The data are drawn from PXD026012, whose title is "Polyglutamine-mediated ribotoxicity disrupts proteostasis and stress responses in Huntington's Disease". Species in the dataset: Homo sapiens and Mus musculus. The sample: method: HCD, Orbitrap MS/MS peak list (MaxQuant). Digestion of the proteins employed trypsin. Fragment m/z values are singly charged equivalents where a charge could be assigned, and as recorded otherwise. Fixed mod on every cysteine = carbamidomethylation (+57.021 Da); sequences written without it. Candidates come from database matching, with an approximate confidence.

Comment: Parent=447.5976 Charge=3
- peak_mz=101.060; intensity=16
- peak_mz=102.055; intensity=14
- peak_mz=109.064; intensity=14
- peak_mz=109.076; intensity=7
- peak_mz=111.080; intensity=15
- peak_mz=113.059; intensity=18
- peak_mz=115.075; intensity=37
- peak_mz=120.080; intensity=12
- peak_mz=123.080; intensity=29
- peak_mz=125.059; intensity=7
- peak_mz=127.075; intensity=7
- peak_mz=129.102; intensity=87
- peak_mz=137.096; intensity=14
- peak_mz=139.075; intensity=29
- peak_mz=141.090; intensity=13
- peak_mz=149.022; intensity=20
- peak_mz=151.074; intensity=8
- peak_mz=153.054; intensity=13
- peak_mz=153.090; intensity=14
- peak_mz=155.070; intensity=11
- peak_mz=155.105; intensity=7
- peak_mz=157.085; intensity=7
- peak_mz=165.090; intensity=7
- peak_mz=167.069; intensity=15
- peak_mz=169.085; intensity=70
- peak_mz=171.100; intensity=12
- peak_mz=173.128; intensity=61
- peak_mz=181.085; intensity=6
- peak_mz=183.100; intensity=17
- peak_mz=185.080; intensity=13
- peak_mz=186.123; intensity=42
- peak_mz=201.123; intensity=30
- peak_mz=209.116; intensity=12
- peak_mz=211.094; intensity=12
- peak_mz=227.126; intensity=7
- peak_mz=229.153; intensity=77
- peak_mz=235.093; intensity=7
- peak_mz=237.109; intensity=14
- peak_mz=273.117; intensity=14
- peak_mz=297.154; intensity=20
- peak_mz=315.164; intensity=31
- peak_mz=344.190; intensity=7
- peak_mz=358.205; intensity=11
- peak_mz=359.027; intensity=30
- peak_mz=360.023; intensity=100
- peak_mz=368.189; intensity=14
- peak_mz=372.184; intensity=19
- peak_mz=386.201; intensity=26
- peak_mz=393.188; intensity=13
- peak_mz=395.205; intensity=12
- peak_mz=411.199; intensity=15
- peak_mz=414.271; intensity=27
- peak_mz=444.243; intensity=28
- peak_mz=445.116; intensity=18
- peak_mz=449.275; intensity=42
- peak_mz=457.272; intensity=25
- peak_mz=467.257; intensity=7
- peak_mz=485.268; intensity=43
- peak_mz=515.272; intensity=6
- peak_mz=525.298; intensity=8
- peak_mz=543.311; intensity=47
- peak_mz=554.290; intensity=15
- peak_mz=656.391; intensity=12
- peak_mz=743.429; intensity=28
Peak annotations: E immonium = 102.055; y2 = 229.153; GGSA internal = 273.117; b4-18 = 297.154; b4 = 315.164; a5 = 358.205; b5-18 = 368.189; b5 = 386.201; y4 = 414.271; a6 = 457.272; b6-18 = 467.257; b6 = 485.268; y5-18 = 525.298; y5 = 543.311; y6 = 656.391; y7 = 743.429
First choice: LGGSAVISLEGKPL
How sure: confident, 99%
Modified residues: none
Share of listed intensity explained: 28%
Cleavages seen: 8 of 13
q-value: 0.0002
Precursor neutral mass: 1339.771 Da
Order taken from the database: L1-S4, G11-K12, P13-L14